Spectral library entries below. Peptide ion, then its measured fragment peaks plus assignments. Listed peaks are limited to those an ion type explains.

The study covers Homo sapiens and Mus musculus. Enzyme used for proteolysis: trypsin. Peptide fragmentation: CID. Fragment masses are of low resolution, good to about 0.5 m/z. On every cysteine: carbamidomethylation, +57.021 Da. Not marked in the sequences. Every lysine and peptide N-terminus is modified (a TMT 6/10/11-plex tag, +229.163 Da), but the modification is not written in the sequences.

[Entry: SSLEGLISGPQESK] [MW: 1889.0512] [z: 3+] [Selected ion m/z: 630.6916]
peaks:
376.2: 383 [y1]
463.2: 565 [y2]
464.3: 80 [y2 13C]
465.2: 516 [b7 2+]
481.2: 999 [y7 2+]
499.3: 154 [b3-H2O]
508.7: 707 [b8 2+]
528.2: 490 [b9-H2O 2+]
537.8: 100 [y8 2+]
624.8: 332 [precursor-H2O 3+]
650.0: 79 [b11 2+]
714.2: 413 [b12 2+]
757.9: 469 [b13 2+]
816.4: 319 [b6]
817.3: 580 [y5]
818.3: 101 [y5 13C]
874.4: 315 [y6]
875.4: 135 [y6 13C]
929.5: 539 [b7]
930.6: 197 [b7 13C]
961.4: 352 [y7]
962.3: 99 [y7 13C]
1016.5: 365 [b8]
1017.3: 117 [b8 13C]
1073.4: 439 [b9]
Certainty: 0.99